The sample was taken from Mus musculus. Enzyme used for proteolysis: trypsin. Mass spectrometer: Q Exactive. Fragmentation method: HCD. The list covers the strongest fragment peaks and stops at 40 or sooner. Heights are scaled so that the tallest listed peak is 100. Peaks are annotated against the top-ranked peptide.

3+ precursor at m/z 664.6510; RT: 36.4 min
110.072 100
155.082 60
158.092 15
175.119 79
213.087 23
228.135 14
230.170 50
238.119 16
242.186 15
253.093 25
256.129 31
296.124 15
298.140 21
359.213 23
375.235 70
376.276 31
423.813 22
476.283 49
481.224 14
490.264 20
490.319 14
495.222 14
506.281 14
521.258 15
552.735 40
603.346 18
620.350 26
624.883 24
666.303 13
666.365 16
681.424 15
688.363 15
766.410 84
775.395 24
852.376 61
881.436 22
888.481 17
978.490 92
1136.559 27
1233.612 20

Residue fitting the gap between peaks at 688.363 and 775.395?
The gap amounts to 87.032; the matching residue is serine (S) at residue mass 87.032.

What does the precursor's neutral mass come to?
Multiplying (m/z − 1.00728) by 3 gives a neutral mass of 1990.931 Da.

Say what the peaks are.
175.119 is y1 +R; 375.235 is y3 +SL; 476.283 is y4 +T; 688.363 is y6 +PD; 775.395 is y7 +S; 888.481 is y8 +I; 359.213 is b1 +(tmt)-E; 506.281 is b2 +F; 852.376 is b5 +C(cam)AD; 495.222 is b6++ +H; 552.735 is b7++ +D; 158.092 is y1-NH3; 213.087 is internal-PD; 253.093 is internal-DH; 110.072 is Imm-H; 230.170 is tag ion

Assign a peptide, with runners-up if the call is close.
(tmt)-EFC(cam)ADHDISPDTSLR (prob. 99%)

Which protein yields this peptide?
MKIAA3013 protein (Scaf11, Q6ZPE9), residues 517 to 531.

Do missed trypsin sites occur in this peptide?
It has none.

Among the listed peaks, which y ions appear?
y1, y3, y4, y6, y7 and y8.

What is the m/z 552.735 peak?
The ion observed at m/z 552.735 is b7++. It represents the first 7 residues (EFCADHD), charge 2+.